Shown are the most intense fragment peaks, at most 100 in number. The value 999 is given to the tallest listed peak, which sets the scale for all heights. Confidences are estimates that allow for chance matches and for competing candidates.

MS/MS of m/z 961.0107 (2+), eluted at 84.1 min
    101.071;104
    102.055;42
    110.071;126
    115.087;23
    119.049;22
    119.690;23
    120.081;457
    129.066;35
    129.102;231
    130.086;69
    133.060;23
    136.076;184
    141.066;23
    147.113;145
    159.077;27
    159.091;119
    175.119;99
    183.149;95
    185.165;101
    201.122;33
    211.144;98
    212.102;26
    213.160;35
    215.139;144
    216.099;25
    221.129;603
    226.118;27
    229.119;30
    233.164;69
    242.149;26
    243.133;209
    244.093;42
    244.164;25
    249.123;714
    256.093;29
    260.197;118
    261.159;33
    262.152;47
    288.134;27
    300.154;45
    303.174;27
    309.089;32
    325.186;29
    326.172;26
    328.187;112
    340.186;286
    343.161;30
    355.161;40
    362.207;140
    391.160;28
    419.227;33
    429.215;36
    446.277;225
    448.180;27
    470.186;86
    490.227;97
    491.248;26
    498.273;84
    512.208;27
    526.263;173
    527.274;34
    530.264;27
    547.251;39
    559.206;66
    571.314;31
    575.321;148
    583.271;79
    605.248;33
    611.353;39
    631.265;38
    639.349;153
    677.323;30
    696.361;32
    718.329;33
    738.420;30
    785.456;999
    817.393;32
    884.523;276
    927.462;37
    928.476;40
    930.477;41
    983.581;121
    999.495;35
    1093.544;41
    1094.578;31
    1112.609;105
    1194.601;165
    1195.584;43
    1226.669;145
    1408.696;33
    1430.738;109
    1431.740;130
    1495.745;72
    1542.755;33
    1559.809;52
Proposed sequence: TFLEGFNEVVPLEWLK [99%]
Formula: C93H137N19O25
Theoretical neutral mass: 1920.0033 Da
Bond coverage: 10 of 15
Protein: E3 ubiquitin-protein ligase Su(dx) (Su(dx), Q9Y0H4)
Neutral mass: 1920.007 Da
Annotated peaks: y1 (147.113), y2 (260.197), y3 (446.277), y4 (575.321), y6 (785.456), y7 (884.523), y10 (1226.669), y13 (1559.809), b2 (249.123), b3 (362.207), b4 (491.248), y1-H2O (129.102), y1-NH3 (130.086), b5-H2O (530.264), b6-H2O (677.323), a2 (221.129), int. PL-CO (183.149), int. EV-CO (201.122), int. PL (211.144), int. LE-CO (215.139), int. NE-CO (216.099), int. EV (229.119), int. FL-CO (233.164), int. LE (243.133), int. NE (244.093), int. FL (261.159), int. LEG (300.154), int. EVV (328.187), int. PLE (340.186), int. NEV (343.161), int. FNE (391.160), int. LEW (429.215), int. EGFN (448.180), int. FNEV (490.227), int. PLEW (526.263), int. PLEWL (639.349), imm E (102.055), imm F (120.081), imm W (159.091)

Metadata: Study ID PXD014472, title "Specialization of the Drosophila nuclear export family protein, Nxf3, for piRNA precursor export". Sample species: Drosophila melanogaster. The study asks how piRNA precursors from dual-strand clusters in Drosophila ovaries are exported from the nucleus, and identifies Bootlegger and Nxf3 as required factors. Nxf3 was immunoprecipitated from wild-type ovaries and its co-purifying proteins were identified by mass spectrometry. Sample conditions: strain: w1118; material: ovary; genotype: wild type (control); time: 3-5 days old; treatment: Nxf3 immunoprecipitation; extract: anti-Nxf3 immunoprecipitate, on-bead trypsin digest. The sample was digested using trypsin. Instrument and fragmentation method: Q Exactive HF, HCD.